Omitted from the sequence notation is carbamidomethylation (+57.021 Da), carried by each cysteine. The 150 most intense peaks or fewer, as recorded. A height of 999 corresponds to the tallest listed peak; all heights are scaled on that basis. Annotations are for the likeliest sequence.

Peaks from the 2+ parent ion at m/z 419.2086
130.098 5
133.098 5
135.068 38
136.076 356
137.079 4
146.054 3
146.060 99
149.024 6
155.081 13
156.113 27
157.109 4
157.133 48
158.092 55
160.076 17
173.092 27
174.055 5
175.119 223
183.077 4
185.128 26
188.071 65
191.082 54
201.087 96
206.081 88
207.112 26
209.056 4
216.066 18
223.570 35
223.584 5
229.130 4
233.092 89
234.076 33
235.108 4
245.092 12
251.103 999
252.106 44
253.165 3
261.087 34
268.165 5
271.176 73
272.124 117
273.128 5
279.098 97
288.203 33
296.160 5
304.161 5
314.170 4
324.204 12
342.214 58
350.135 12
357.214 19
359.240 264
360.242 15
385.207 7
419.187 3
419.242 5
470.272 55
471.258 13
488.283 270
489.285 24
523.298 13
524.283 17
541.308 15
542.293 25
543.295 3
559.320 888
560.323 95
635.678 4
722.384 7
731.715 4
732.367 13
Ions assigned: 175.119 (y1 +R), 288.203 (y2 +I), 359.240 (y3 +A), 488.283 (y4 +E), 559.320 (y5 +A), 722.384 (y6 +Y), 279.098 (b2 +DY), 350.135 (b3 +A), 157.109 (y1-H2O), 158.092 (y1-NH3), 271.176 (y2-NH3), 342.214 (y3-NH3), 470.272 (y4-H2O), 471.258 (y4-NH3), 541.308 (y5-H2O), 542.293 (y5-NH3), 261.087 (b2-H2O), 251.103 (a2), 157.133 (int(AI-CO)), 173.092 (int(AE-CO)), 183.077 (int(AE-H2O)), 185.128 (int(AI)), 201.087 (int(AE)), 207.112 (int(YA-CO)), 235.108 (int(YA)), 272.124 (int(AEA)), 296.160 (int(EAI-H2O)), 314.170 (int(EAI)), 385.207 (int(AEAI)), 136.076 (Y immonium), 137.079 (Y immonium isotope), 252.106 (a2 isotope), 273.128 (int(AEA) isotope), 360.242 (y3 isotope), 489.285 (y4 isotope), 543.295 (y5-NH3 isotope), 560.323 (y5 isotope)
Peptide: DYAEAIR
Estimated confidence: 99%
Alternative assignments: -
Chemical formula: C36H56N10O13 | Monoisotopic mass: 836.4028 Da | Mass error: -0.2 ppm | Share of listed intensity explained: 85% | Backbone bonds with an ion: 6 of 6 | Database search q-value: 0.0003 | Neutral mass: 836.403 Da | Stretches of unproven order: none

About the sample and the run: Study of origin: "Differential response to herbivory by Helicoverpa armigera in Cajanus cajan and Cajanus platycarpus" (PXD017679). Sample from Cajanus cajan. Conditions of this sample: material: leaf. Proteins were cut into peptides with trypsin. Spectra from Q Exactive HF.